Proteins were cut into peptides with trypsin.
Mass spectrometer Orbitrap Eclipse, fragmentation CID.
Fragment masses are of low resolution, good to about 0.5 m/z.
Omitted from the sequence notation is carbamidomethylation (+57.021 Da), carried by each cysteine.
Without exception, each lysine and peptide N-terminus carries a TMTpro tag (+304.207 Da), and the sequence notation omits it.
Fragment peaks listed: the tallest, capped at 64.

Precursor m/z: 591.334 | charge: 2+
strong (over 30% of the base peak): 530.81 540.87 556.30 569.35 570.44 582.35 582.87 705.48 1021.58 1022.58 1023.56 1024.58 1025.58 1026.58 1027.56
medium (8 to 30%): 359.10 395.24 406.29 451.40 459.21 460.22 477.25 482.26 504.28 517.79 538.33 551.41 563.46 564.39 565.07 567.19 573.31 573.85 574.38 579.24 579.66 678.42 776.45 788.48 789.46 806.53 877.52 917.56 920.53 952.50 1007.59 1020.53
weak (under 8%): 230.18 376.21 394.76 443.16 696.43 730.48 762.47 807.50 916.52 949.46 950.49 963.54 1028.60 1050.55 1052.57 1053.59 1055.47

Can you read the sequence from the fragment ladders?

The neutral mass is 1180.653 Da for the 2+ precursor at m/z 591.334.

With water plus a proton (19.018) as the starting point, the y ladder from the C-terminus reads:
y ion 376.21: +357.19 = a gap that this step does not resolve
y ion 477.25: +101.04 = T
y ion 776.45: +299.20 = a gap that may be L/I + W (this step gives no order)
The gap from the last y ion to the whole peptide (MH+) is 405.21, which corresponds to T with the terminal +304.21

Take a proton (1.007) as the start and read the b series from the N-terminus:
b1 406.29: +405.28 = T with the terminal +304.21
b3 705.48: +299.19 = a gap that may be L/I + W (this step gives no order)
b4 806.53: +101.05 = T
b5 920.53: +114.00 = N
b6 1007.59: +87.06 = S
Last b -> MH+ - H2O (whole peptide): 156.06 = R

From these steps alone: T<gap 299.19>TNSR.

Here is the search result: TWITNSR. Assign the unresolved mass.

WI weighs 299.163, for the gap of 299.19.
Whole peptide: calculated 1180.653 Da, measured 1180.653.

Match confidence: 99%
Fragment assignments:
* 376.21 = y3
* 477.25 = y4
* 776.45 = y6
* 406.29 = b1
* 705.48 = b3
* 806.53 = b4
* 920.53 = b5
* 1007.59 = b6
* 459.21 = y4-H2O
* 230.18 = y4-H2O++
* 573.31 = y5-NH3
* 788.48 = b4-H2O
* 582.35 = prec-H2O++
* 807.50 = b4 isotope